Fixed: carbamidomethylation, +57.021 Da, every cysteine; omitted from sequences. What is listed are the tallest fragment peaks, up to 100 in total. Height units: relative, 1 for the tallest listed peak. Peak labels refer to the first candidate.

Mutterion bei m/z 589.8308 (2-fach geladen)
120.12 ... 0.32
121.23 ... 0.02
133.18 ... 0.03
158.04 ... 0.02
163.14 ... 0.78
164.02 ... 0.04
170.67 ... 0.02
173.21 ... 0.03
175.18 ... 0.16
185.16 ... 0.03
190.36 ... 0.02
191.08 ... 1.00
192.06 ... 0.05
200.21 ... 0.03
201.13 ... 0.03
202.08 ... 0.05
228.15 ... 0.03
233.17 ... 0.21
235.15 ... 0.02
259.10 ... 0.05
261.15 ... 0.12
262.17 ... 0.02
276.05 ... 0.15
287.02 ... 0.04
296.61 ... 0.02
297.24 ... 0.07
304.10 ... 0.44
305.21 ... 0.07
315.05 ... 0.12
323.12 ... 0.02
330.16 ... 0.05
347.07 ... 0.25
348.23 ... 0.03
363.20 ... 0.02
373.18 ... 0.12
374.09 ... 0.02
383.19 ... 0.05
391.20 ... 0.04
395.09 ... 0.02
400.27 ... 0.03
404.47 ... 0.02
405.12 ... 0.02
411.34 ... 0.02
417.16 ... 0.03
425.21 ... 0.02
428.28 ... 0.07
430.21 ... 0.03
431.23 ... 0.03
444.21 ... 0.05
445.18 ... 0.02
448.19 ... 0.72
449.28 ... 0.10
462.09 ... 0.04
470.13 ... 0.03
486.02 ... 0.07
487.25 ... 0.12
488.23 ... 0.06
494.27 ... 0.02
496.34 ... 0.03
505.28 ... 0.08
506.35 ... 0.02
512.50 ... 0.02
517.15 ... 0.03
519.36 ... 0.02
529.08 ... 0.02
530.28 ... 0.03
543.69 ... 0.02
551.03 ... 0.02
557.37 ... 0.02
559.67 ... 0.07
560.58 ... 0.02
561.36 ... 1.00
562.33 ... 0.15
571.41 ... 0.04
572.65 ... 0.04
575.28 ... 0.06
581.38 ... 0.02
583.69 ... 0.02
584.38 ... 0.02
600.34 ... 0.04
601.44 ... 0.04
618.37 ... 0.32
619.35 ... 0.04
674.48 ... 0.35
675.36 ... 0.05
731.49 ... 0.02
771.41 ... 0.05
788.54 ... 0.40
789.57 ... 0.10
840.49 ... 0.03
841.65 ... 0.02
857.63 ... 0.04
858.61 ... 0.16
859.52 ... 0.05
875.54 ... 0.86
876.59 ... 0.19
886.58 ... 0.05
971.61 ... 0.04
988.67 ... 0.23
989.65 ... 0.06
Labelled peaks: 175.18 = y1 | 347.07 = y3 | 448.19 = y4 | 561.36 = y5 | 674.48 = y6 | 788.54 = y7 | 875.54 = y8 | 988.67 = y9 | 191.08 = b1 | 304.10 = b2 | 391.20 = b3 | 505.28 = b4 | 618.37 = b5 | 731.49 = b6 | 858.61 = y8-NH3 | 971.61 = y9-NH3 | 373.18 = b3-H2O | 487.25 = b4-H2O | 600.34 = b5-H2O | 886.58 = b8-NH3 | 163.14 = a1 | 276.05 = y2 or a2 | 120.12 = Imm-F | 374.09 = b3-H2O M+1 | 449.28 = y4 M+1 | 506.35 = b4 M+1 | 562.33 = y5 M+1 | 619.35 = b5 M+1 | 675.36 = y6 M+1 | 789.57 = y7 M+1 | 859.52 = y8-NH3 M+1 | 876.59 = y8 M+1 | 989.65 = y9 M+1
Peptide call: [Carbamyl]-FLSNLITATR (prob. 0.85)
Modified residues: carbamylation on the N-terminus
Chemical formula: C52H87N15O16
Calculated monoisotopic mass: 1177.6455 Da
Bonds covered: 8 of 9
Order not shown by the fragments: A8-T9

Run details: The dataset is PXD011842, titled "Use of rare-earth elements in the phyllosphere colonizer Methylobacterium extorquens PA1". organism=Methylorubrum extorquens PA1. Sample conditions: strain: PA1; material: bacterial cells. Digest: trypsin. Spectra were acquired by HCD fragmentation; the instrument was Orbitrap Fusion. Fragments were measured at unit resolution, so match them within 0.5 m/z.